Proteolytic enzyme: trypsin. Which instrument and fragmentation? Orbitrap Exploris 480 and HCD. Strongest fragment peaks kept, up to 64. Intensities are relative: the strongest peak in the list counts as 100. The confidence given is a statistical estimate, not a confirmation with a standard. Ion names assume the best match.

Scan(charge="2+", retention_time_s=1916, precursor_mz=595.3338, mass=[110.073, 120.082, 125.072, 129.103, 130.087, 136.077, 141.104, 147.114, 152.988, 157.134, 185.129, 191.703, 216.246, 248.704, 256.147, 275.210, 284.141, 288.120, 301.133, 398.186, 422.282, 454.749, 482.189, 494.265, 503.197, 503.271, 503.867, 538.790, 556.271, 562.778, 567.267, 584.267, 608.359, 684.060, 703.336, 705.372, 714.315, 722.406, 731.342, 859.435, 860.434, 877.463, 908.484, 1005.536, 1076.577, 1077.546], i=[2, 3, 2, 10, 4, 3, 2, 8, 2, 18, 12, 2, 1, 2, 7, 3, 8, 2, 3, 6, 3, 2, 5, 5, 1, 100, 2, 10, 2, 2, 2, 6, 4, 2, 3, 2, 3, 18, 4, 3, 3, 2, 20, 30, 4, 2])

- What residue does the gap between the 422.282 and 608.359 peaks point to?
  A residue mass of 186.079, that of tryptophan (W), matches the observed gap of 186.077.

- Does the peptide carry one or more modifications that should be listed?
  No, none to report.

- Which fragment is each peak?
  y1 +K 147.114, y2 +K 275.210, y3 +F 422.282, y4 +W 608.359, y5 +N 722.406, y6 +W 908.484, y6²⁺ 454.749, y7 +P 1005.536, y7²⁺ 503.271, y8 +A 1076.577, y8²⁺ 538.790, b2 +LA 185.129, y1-H2O 129.103, y1-NH3 130.087, y5-NH3 705.372, a2 157.134, internal PW-CO 256.147, internal PW 284.141, internal WN 301.133, internal PWN 398.186, internal PWNW 584.267, internal PWNWFK 859.435, Imm-F 120.082

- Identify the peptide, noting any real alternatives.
  LAPWNWFKK
Certainty: high

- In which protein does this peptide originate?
  Hsp20/alpha crystallin family protein (C3Y92_06030, A0A4V0YQM5, Solidesulfovibrio carbinolicus), residues 8 to 16.

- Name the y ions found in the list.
  y1, y2, y3, y4, y5, y6, y7 and y8.